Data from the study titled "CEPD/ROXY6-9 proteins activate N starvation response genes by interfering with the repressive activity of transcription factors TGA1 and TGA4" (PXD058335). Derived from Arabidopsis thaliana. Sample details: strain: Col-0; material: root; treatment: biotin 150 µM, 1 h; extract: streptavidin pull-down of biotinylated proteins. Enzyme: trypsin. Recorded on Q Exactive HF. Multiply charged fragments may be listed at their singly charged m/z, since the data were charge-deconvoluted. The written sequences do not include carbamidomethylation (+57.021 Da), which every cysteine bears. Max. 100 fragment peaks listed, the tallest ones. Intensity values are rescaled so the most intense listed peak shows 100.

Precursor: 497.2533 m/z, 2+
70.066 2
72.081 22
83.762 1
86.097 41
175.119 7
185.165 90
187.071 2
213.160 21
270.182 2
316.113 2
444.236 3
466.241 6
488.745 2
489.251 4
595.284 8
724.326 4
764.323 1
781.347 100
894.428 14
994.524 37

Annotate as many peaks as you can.
781.347	y6
185.165	a2
86.097	imm(L/I)
72.081	imm(V)
213.160	b2
894.428	y7
595.284	y4
175.119	y1
466.241	y3
724.326	y5
270.182	b3
187.071	int. GE
488.745	parent-NH3²⁺
316.113	int. GEE
764.323	y6-NH3

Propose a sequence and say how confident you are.
  VIGEEYQR (0.99)

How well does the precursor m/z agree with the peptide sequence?
The m/z calculates to 497.2536, so the error is -0.7 ppm.